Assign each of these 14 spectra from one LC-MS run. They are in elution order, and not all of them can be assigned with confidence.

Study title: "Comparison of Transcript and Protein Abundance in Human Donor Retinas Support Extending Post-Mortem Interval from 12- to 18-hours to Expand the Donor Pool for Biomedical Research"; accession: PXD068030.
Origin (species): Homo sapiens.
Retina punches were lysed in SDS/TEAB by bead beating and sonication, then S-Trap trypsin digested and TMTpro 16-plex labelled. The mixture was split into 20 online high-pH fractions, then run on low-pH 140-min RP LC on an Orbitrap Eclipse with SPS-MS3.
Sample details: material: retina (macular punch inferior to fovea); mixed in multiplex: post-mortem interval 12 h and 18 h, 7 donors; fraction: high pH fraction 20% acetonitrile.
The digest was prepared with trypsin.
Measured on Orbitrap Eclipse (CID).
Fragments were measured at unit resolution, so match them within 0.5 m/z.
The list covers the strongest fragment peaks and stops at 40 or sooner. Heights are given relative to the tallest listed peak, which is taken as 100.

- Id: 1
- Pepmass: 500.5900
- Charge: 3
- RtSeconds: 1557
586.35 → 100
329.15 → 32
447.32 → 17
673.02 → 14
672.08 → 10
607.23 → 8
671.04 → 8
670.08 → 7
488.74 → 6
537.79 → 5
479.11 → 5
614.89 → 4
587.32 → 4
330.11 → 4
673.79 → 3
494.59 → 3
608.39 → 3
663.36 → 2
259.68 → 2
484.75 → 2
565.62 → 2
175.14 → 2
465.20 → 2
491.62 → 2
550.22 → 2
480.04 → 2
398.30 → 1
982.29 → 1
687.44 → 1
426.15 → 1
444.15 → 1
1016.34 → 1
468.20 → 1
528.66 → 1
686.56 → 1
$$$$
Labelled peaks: {"329.15": "y3 +GPR", "607.23": "y5 +YN(+0.98)", "259.68": "b2++ +(+304.21)-GR", "447.32": "b5++ +PYD", "586.35": "b7++ +YN(+0.98)", "614.89": "b8++ +G", "663.36": "b9++ +P", "494.59": "prec-H2O+++", "608.39": "y5 isotope"}
Assignment: (+304.21)-GRPYDYN(+0.98)GPR (secure, 99%)
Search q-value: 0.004

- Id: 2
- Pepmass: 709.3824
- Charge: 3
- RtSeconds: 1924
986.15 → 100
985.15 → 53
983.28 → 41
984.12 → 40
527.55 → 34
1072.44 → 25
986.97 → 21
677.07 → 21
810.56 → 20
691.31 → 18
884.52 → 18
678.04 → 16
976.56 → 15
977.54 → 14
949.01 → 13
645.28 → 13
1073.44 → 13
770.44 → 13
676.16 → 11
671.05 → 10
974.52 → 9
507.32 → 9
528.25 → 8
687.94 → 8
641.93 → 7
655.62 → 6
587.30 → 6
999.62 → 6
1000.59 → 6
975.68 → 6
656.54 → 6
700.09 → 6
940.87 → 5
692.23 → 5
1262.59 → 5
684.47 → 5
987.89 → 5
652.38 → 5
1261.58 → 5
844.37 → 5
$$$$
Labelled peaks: {"587.30": "y5", "844.37": "y7 +QE", "1072.44": "y10 +GGN", "810.56": "y12++ +K(+304.21)D", "507.32": "b2 +(+304.21)-SN(+0.98)", "641.93": "b7++", "770.44": "b9++ +QE", "884.52": "b11++ +VE", "940.87": "b12++ +I", "976.56": "b13++ +A", "1073.44": "y10 isotope"}
Assignment: (+304.21)-SN(+0.98)K(+304.21)DGGNQEVEIAR (probable, 90%); alternatively (+304.21)-SNK(+304.21)DGGN(+0.98)QEVEIAR (outside chance, 10%)
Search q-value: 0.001

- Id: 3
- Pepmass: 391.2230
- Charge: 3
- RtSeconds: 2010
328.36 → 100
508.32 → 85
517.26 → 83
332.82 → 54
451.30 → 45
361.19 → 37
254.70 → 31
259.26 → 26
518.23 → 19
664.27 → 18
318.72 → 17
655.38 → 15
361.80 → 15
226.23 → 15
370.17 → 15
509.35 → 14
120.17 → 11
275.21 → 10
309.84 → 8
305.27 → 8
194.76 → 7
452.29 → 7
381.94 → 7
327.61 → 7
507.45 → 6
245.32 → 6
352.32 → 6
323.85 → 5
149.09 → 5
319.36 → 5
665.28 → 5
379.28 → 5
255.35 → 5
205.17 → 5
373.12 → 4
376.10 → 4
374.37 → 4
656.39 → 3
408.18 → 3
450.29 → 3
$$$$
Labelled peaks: {"451.30": "y1 +K(+304.21)", "226.23": "y1++", "508.32": "y2 +G", "254.70": "y2++", "655.38": "y3 +F", "328.36": "y3++", "275.21": "b2 +HH", "194.76": "b3++ +L", "517.26": "b4 +E", "259.26": "b4++", "664.27": "b5 +F", "332.82": "b5++", "361.19": "b6++ +G", "370.17": "b3-H2O", "120.17": "F immonium", "452.29": "y1 isotope", "509.35": "y2 isotope", "518.23": "b4 isotope", "656.39": "y3 isotope", "665.28": "b5 isotope"}
Assignment: HHLEFGK(+304.21) (secure, 99%)
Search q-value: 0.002

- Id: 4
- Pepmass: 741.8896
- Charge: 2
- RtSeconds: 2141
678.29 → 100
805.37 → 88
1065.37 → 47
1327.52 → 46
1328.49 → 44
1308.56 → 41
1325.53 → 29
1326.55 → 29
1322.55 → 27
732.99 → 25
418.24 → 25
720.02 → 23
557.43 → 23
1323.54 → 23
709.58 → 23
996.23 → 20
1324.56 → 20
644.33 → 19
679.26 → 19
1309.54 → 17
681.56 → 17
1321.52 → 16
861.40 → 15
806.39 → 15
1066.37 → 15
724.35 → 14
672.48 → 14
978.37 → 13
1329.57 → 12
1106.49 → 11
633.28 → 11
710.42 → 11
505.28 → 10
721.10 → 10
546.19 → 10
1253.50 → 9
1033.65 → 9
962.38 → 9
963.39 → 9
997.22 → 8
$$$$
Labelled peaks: {"678.29": "y6", "978.37": "y10", "1065.37": "y11 +S", "418.24": "b1 +(+304.21)-L", "505.28": "b2 +S", "633.28": "b4 +GA", "805.37": "b6 +GD", "1106.49": "b9 +TSI", "1308.56": "b11 +SD", "672.48": "b5-H2O", "732.99": "prec-H2O++", "679.26": "y6 isotope", "806.39": "b6 isotope", "1066.37": "y11 isotope", "1309.54": "b11 isotope"}
Assignment: (+304.21)-LSGAGDTSISDR (secure, 99%)
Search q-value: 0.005

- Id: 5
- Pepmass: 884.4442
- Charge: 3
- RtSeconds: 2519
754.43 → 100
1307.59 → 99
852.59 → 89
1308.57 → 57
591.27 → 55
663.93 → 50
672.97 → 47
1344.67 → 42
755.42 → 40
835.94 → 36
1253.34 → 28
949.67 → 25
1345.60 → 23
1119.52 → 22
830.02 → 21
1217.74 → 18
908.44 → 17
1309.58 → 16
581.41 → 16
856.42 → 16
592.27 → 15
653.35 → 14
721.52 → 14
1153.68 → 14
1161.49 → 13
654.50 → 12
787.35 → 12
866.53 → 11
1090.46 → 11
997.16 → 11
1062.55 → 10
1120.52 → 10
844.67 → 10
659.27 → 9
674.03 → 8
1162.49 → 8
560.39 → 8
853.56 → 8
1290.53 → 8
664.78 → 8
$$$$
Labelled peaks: {"659.27": "y6", "787.35": "y7 +Q", "1307.59": "y12", "653.35": "b3 +(+304.21)-YGQ", "754.43": "b4 +T", "908.44": "b6 +PG", "1062.55": "b8 +PG", "1119.52": "b9 +G", "560.39": "b9++", "1344.67": "b11 +PQ", "672.97": "b11++", "721.52": "b12++ +P", "997.16": "b17++", "1153.68": "b20++ +GQQ", "1217.74": "b21++ +Q", "1253.34": "b22++ +A", "663.93": "b11-H2O++", "755.42": "b4 isotope", "1120.52": "b9 isotope", "1308.57": "y12 isotope", "1345.60": "b11 isotope"}
Assignment: (+304.21)-YGQTPGPGGPQPPPTQQGQQQAQ (probable, 90%)
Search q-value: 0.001

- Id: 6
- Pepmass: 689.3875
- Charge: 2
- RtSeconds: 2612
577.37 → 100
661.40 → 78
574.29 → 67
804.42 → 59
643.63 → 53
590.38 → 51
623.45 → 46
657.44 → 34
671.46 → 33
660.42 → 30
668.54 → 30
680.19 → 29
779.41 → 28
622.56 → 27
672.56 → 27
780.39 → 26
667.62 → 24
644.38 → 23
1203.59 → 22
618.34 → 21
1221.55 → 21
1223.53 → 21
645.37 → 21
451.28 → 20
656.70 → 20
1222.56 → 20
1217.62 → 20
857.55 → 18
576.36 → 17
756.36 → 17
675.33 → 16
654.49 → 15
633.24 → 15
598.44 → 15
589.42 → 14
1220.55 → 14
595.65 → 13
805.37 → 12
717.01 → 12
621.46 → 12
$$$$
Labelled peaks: {"574.29": "y5", "618.34": "b3 +(+304.21)-TLV", "804.42": "b5 +AD", "1203.59": "b9", "671.46": "b4-H2O", "590.38": "a3", "661.40": "a4", "680.19": "prec-H2O++", "805.37": "b5 isotope"}
Assignment: (+304.21)-TLVADVNADR (outside chance, 30%); alternatively (+304.21)-AAAAQSRWGR (outside chance, 5%)

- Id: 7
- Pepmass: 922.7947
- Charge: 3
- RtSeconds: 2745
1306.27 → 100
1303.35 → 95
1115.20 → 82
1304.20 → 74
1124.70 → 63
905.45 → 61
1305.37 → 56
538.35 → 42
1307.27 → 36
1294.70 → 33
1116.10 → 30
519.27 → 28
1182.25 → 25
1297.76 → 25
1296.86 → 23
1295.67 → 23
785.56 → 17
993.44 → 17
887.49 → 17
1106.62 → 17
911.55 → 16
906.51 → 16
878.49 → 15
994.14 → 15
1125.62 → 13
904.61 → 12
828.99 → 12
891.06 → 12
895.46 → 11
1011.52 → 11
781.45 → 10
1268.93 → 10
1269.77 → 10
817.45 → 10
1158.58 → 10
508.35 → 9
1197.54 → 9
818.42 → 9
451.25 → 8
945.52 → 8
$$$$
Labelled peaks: {"451.25": "y1 +K(+304.21)", "538.35": "y2 +S", "781.45": "y4 +QD", "1011.52": "y6 +TE", "1197.54": "y8 +SV", "911.55": "y14++", "1124.70": "y18++", "1182.25": "y19++ +D", "519.27": "b2 +(+304.21)-VD", "817.45": "b5 +NAL", "945.52": "b6 +Q", "785.56": "b12++", "828.99": "b13++ +S", "878.49": "b14++ +V", "1115.20": "b18++", "1158.58": "b19++ +S", "993.44": "b16++ or y6-H2O"}
Assignment: (+304.21)-VDNALQSGNSQESVTEQDSK(+304.21) with a sodium ion in place of a proton (+21.982 Da); the site is not settled (uncertain, 40%)

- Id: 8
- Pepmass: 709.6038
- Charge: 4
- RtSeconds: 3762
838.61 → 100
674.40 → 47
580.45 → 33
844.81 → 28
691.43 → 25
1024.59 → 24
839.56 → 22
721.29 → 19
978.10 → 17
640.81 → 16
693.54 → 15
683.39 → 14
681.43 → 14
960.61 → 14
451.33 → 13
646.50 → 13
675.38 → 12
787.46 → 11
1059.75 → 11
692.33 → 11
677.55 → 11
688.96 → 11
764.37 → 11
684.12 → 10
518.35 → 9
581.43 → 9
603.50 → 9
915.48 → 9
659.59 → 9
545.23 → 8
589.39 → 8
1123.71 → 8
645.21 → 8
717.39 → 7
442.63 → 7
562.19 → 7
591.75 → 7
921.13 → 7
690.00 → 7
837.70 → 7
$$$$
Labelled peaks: {"545.23": "y4", "674.40": "y5 +E", "787.46": "y6 +I", "915.48": "y7 +Q", "580.45": "y9++ +PM(+15.99)", "921.13": "y15++", "978.10": "y16++ +N", "1059.75": "y17++ +Y", "1123.71": "y18++ +Q", "518.35": "b2 +(+304.21)-NV", "589.39": "b3 +A", "717.39": "b4 +Q", "838.61": "b12++", "960.61": "b14++ +PM(+15.99)", "1024.59": "b15++ +Q", "675.38": "y5 isotope"}
Assignment: (+304.21)-NVAQYNANHPDFPM(+15.99)QIEQLER picked at isotope +1 (favoured, 75%); alternatively (+304.21)-NVAQYNANHPDFP(+15.99)MQIEQLER picked at isotope +1 (outside chance, 20%)

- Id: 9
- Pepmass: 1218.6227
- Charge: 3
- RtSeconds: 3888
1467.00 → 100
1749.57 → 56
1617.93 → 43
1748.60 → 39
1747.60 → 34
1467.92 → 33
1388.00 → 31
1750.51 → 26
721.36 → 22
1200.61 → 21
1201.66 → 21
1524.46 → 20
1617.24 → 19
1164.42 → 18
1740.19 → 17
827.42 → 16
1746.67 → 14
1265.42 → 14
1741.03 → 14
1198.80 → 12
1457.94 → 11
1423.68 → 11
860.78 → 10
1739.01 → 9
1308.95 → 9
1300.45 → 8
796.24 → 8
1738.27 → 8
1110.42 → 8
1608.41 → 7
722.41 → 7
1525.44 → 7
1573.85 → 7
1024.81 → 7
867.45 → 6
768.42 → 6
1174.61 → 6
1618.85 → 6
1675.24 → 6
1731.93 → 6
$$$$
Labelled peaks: {"768.42": "y8", "796.24": "y19++", "860.78": "y20++ +E", "1024.81": "y24++", "1265.42": "y29++", "1308.95": "y30++ +S", "1388.00": "y32++ +GT", "1423.68": "y33++ +A", "1467.00": "y34++ +S", "1524.46": "y35++ +D", "1617.24": "y37++ +SV", "721.36": "b4", "1110.42": "b21++", "1740.19": "b37++", "1457.94": "y34-H2O++", "1608.41": "y37-H2O++", "722.41": "b4 isotope"}
Assignment: (+304.21)-DSVDSAGTSPTAVLAAGEEVGAGGGPGGGRPGAGTPLR picked at isotope +1 (probable, 90%)
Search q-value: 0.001

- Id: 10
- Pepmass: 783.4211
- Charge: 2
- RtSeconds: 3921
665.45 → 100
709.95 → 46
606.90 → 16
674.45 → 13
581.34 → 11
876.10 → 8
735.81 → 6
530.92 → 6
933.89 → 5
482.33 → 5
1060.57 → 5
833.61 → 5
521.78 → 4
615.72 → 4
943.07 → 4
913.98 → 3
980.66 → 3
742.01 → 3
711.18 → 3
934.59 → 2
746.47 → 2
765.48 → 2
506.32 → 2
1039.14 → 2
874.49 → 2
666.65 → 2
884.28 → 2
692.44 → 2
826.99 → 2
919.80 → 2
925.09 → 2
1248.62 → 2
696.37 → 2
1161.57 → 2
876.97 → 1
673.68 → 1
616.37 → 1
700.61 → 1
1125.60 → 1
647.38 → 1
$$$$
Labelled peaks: {"506.32": "y5", "746.47": "b4", "874.49": "b5 +Q", "1060.57": "b7 +SV", "674.45": "y7-H2O"}
Assignment: (+304.21)-ENVVQSVTSVAE (probable, 90%)
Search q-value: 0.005

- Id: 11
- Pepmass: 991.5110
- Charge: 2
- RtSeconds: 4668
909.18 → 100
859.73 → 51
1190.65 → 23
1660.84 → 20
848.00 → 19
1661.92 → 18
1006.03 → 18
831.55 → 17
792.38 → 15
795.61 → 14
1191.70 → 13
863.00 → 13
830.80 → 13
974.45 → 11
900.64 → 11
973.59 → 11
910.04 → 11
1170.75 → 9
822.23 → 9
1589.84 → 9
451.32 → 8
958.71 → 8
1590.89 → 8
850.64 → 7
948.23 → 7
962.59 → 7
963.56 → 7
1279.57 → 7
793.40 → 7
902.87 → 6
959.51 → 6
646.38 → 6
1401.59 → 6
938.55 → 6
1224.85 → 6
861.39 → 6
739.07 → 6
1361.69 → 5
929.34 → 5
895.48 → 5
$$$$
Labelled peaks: {"792.38": "y8", "646.38": "b3 +(+304.21)-VIE", "962.59": "b6 +STQ", "1190.65": "b8 +DL", "1361.69": "b10 +GN", "1589.84": "b12 +DL", "1660.84": "b13 +A", "793.40": "y8 isotope", "1191.70": "b8 isotope", "1590.89": "b12 isotope", "1661.92": "b13 isotope"}
Assignment: (+304.21)-VIESTQDLGNDLAGVM(+15.99) (probable, 90%)
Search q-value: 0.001

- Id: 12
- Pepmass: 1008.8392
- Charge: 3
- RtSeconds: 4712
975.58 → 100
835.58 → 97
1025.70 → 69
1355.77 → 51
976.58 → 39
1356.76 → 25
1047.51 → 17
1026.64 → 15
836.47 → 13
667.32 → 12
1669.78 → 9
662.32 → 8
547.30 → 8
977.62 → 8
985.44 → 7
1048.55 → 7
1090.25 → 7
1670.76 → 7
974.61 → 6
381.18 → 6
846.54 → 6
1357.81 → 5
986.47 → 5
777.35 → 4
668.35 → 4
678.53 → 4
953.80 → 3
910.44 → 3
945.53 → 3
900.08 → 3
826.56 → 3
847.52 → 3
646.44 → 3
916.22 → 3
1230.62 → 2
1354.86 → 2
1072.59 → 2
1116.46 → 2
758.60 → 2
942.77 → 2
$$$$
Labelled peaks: {"547.30": "y5", "662.32": "y6 +D", "777.35": "y7 +N(+0.98)", "1116.46": "y10 +IPE", "1230.62": "y11 +N", "758.60": "y14++ +PST", "1669.78": "y16 +PG", "835.58": "y16++", "900.08": "y17++ +E", "1025.70": "y20++ +PPG", "1090.25": "y21++ +E", "646.44": "b3 +(+304.21)-LLD", "846.54": "b5 +SL", "975.58": "b6 +E", "1072.59": "b7 +P", "1355.77": "b10 +PGE", "985.44": "y9-H2O", "826.56": "y16-H2O++", "976.58": "b6 isotope", "1356.76": "b10 isotope", "1670.76": "y16 isotope"}
Assignment: (+304.21)-LLDSLEPPGEPGPSTNIPEN(+0.98)DTVDGR (probable, 90%)
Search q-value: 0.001

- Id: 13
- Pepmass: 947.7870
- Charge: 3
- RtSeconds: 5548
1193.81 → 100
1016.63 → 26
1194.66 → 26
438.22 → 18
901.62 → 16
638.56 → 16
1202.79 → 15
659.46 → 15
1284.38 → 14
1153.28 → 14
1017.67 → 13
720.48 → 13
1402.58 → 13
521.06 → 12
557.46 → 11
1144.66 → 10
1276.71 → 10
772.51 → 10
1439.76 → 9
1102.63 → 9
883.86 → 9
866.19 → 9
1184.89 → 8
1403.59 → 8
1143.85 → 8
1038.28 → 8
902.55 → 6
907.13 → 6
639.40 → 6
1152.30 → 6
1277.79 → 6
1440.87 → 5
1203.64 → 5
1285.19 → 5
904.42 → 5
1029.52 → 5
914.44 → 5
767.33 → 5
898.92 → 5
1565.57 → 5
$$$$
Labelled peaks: {"438.22": "y3 +YQQ", "767.33": "y6 +ETV", "914.44": "y7 +F", "1029.52": "y8 +D", "1402.58": "y12", "1565.57": "y13 +Y", "659.46": "b3 +(+304.21)-QLI", "772.51": "b4 +I", "901.62": "b5 +E", "1016.63": "b6 +D", "557.46": "b7++ +P", "1276.71": "b8 +Y", "1439.76": "b9 +Y", "720.48": "b9++", "907.13": "b13++", "1038.28": "b15++ +DF", "1102.63": "b16++ +E", "1153.28": "b17++ +T", "1202.79": "b18++ +V", "1284.38": "b19++ +Y", "904.42": "y15-H2O++", "1193.81": "b18-H2O++", "902.55": "b5 isotope", "1017.67": "b6 isotope", "1277.79": "b8 isotope", "1403.59": "y12 isotope", "1440.87": "b9 isotope"}
Assignment: (+304.21)-QLIIEDPYYGNDSDFETVYQQ (secure, 99%)
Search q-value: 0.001

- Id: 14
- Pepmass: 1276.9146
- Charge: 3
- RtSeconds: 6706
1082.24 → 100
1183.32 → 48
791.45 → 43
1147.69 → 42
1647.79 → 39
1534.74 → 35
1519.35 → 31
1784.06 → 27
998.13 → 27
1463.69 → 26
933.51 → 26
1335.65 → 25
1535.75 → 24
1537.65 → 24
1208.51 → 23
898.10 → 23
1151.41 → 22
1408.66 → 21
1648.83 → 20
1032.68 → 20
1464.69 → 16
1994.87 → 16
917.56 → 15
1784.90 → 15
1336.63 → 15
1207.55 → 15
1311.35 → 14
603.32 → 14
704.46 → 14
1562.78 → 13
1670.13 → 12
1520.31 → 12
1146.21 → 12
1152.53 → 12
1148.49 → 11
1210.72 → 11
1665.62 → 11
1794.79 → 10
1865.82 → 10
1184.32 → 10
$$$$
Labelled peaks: {"603.32": "y6", "704.46": "y7 +T", "791.45": "y8 +S", "1207.55": "y11 +DDW", "1335.65": "y12 +Q", "1463.69": "y13 +Q", "1534.74": "y14 +A", "1647.79": "y15 +L", "917.56": "y17++ +SV", "1082.24": "y20++ +EAE", "1146.21": "y21++ +Q", "1210.72": "y22++ +E", "1151.41": "b6", "1208.51": "b7 +G", "1408.66": "b9 +SL", "1537.65": "b10 +E", "1665.62": "b11 +Q", "1794.79": "b12 +E", "898.10": "b12++", "1865.82": "b13 +A", "933.51": "b13++", "1994.87": "b14 +E", "998.13": "b14++", "1147.69": "b17++ +SVL", "1183.32": "b18++ +A", "1311.35": "b20++ +QQ", "1519.35": "b23++ +DDW", "1562.78": "b24++ +S", "1670.13": "b27++ +TGG", "1784.06": "b29++ +QV", "1032.68": "b15-H2O++", "1152.53": "b6 isotope", "1336.63": "y12 isotope", "1464.69": "y13 isotope", "1535.75": "y14 isotope", "1648.83": "y15 isotope"}
Assignment: (+304.21)-WDDEDWGSLEQEAESVLAQQDDWSTGGQVSR picked at isotope +1 (secure, 98%)
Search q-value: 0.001